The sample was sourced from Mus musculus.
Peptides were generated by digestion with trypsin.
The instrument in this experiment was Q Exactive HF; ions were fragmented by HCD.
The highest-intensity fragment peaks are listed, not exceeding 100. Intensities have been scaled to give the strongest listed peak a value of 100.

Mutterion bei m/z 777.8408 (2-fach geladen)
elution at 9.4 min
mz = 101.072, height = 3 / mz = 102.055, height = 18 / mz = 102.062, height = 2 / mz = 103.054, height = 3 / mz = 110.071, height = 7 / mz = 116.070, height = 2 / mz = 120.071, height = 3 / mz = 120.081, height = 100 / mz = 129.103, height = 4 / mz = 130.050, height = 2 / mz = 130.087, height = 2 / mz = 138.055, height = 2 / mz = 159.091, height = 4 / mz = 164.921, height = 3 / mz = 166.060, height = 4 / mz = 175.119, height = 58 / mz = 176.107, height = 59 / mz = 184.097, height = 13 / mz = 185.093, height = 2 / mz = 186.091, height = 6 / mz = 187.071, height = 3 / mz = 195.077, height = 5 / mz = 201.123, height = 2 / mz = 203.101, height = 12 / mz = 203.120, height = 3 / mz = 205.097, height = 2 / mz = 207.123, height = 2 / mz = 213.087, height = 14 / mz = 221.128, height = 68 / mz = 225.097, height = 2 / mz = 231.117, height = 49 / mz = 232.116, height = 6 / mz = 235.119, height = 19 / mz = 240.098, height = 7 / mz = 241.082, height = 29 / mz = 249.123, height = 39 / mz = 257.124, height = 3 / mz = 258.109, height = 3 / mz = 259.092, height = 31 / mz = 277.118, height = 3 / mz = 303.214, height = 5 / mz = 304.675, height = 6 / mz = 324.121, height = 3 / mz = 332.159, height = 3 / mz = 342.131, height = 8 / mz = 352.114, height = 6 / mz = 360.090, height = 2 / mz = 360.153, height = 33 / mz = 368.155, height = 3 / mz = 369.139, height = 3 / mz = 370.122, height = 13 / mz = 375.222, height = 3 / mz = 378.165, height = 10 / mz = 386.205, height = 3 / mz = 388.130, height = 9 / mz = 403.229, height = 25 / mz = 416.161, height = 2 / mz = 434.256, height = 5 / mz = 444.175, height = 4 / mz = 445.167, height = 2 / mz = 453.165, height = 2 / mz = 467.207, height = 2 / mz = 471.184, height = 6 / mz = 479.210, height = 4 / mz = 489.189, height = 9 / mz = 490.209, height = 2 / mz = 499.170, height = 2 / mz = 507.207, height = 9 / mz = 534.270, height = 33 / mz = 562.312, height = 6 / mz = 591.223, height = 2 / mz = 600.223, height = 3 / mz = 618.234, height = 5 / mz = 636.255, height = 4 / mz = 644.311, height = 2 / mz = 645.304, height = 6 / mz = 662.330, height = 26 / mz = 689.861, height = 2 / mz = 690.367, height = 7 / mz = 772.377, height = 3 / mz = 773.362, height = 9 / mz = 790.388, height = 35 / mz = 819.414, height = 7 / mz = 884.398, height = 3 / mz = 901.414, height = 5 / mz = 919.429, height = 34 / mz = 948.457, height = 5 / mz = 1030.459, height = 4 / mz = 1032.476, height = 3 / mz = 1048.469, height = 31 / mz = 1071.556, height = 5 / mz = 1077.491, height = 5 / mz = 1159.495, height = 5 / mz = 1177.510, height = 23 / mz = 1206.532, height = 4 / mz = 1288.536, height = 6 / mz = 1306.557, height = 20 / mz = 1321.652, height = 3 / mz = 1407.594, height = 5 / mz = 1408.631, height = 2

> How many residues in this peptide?
11 residues.

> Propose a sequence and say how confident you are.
{"FTEEEEQQMK(+100.02)R": "near certain, 99%"}

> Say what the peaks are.
- immonium F, 120.081
- a2, 221.128
- y1, 175.119
- b2, 249.123
- y5, 790.388
- y6, 919.429
- b3-H2O, 360.153
- y3, 534.270
- int EE, 259.092
- y7, 1048.469
- int EE-H2O, 241.082
- y4, 662.330
- y2, 403.229
- y8, 1177.510
- y9, 1306.557
- immonium E, 102.055
- b3, 378.165
- y5-NH3, 773.362
- b4, 507.207
- int EQ-H2O, 240.098
- y4-NH3, 645.304
- y9-H2O, 1288.536
- b5-H2O, 618.234
- y6-H2O, 901.414
- y8-H2O, 1159.495
- y10, 1407.594
- y7-H2O, 1030.459
- a4, 479.210
- b5, 636.255
- int EQ, 258.109
- y2-NH3, 386.205
- immonium Q, 101.072
- int QQ, 257.124

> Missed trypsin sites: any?
Missed cleavages: none.